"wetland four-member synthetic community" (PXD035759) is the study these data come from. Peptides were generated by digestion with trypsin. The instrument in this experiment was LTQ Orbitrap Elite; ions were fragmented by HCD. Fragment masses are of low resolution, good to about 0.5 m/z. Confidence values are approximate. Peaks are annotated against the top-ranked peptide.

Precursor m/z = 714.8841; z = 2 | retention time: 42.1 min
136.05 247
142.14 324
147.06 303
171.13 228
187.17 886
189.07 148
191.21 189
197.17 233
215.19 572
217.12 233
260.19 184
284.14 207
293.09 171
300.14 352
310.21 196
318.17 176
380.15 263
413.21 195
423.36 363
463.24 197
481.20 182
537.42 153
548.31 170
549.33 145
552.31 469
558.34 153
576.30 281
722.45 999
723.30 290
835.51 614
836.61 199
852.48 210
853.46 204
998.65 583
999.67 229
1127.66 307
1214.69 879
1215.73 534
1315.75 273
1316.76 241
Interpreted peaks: 136.05 [Y immonium] | 147.06 [y1] | 187.17 [a2] | 197.17 [b2-H2O] | 215.19 [b2] | 260.19 [y2] | 284.14 [b3-H2O] | 413.21 [b4-H2O] | 423.36 [y3] | 552.31 [y4] | 576.30 [b5-H2O] | 722.45 [y6] | 723.30 [y6 M+1] | 835.51 [y7] | 836.61 [y7 M+1] | 998.65 [y8] | 999.67 [y8 M+1] | 1127.66 [y9] | 1214.69 [y10] | 1215.73 [y10 M+1] | 1315.75 [y11] | 1316.76 [y11 M+1]
Peptide: ITSEYLGIEYIK (99%)
Molecular formula: C67H105N13O21
Calculated monoisotopic mass: 1427.7548 Da
Precursor mass error: -0.8 ppm
Explained intensity: 71%
Cleavages seen: 10 of 11
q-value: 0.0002
Source protein: Uncharacterized protein (Ccel_1342, B8I198)
Precursor neutral mass: 1427.754 Da